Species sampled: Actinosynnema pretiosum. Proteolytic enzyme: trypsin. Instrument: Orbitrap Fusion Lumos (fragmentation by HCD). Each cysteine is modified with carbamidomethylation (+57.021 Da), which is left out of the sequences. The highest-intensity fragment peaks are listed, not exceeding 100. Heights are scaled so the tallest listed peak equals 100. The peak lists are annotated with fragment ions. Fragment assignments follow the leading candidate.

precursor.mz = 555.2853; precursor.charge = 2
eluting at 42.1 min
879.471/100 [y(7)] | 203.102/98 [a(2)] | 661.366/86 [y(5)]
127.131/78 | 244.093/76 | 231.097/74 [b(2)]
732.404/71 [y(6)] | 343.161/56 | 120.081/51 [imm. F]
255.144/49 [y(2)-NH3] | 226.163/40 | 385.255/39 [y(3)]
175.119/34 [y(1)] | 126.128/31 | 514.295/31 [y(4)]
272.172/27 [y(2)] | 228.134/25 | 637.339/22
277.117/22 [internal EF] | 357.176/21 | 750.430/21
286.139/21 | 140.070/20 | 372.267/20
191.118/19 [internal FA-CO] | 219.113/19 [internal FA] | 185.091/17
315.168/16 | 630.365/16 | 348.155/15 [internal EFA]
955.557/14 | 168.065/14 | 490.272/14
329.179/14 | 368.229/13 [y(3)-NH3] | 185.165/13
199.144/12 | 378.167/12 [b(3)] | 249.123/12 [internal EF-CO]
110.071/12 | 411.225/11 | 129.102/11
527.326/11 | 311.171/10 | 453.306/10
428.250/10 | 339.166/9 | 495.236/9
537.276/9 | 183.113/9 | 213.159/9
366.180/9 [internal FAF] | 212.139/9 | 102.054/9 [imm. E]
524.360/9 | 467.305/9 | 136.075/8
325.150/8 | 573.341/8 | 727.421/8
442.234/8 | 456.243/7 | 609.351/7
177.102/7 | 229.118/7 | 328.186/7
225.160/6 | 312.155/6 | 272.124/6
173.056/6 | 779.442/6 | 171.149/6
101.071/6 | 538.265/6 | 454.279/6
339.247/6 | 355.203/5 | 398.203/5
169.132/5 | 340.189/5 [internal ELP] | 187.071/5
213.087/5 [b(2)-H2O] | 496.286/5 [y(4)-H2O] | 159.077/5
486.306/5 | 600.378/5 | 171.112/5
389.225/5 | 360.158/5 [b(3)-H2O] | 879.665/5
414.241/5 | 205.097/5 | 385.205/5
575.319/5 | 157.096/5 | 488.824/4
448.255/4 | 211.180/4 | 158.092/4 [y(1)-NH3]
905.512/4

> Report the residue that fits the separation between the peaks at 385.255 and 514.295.
The gap is 129.040, which matches glutamate (E), residue mass 129.043.

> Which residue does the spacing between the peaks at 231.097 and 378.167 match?
Taking the difference yields 147.070, in agreement with phenylalanine (F), residue mass 147.068.

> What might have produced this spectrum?
TEFAFELPR
How sure: 99%

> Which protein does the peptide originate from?
Secreted protein (KCV87_28515, A0AA45R301), residues 18 to 26.

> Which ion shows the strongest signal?
m/z 879.471 is assigned as y(7), that is, the last 7 residues (FAFELPR), charge 1+.

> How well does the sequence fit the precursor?
Using the theoretical m/z of 555.2849, one obtains an error of +0.7 ppm.

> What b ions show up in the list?
b2 and b3.